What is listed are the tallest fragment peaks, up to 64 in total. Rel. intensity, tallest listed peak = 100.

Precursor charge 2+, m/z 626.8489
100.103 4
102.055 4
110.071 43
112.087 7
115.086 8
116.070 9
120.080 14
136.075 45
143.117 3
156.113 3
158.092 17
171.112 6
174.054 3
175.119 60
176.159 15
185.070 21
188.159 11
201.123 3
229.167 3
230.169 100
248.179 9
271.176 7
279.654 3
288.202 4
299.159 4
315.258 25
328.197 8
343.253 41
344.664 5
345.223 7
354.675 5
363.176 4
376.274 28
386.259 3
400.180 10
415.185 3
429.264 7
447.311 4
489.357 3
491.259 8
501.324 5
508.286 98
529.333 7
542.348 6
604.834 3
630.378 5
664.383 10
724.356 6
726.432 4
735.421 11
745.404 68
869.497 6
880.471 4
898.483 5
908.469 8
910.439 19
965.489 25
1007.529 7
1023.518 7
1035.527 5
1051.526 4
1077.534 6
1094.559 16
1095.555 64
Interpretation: [TMT6plex]-LWTDYGLR
Chance of being right: 0.99
Formula: C56[13C]4H90N13[15N]O15
Monoisotopic mass: 1251.6815 Da
Error: +1.4 ppm
Intensity explained: 60%
Protein match: Mannosyl-oligosaccharide glucosidase (NEMVEDRAFT_v1g109235, A7S8Y7)
Residues: 649-656
Residues the ladder does not order: none
Fragment annotation: 112.09 [immonium R-NH3], 136.08 [immonium Y], 143.12 [int(GL-CO)], 158.09 [y(1)-NH3], 171.11 [int(GL)], 175.12 [y(1)], 230.17 [intact tag], 271.18 [y(2)-NH3], 288.20 [y(2)], 315.26 [a(1)], 328.20 [y(3)-NH3], 343.25 [b(1)], 345.22 [y(3)], 491.26 [y(4)-NH3], 508.29 [y(4)], 529.33 [b(2)], 630.38 [b(3)], 724.36 [y(6)], 745.40 [b(4)], 880.47 [a(5)], 908.47 [b(5)], 910.44 [y(7)], 965.49 [b(6)]

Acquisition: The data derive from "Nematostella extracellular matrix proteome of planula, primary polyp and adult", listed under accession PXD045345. The sample comes from Nematostella vectensis. Recorded for this sample: material: decellularized mesoglea (extracellular matrix). Digestion of the proteins employed trypsin. Recorded on Q Exactive.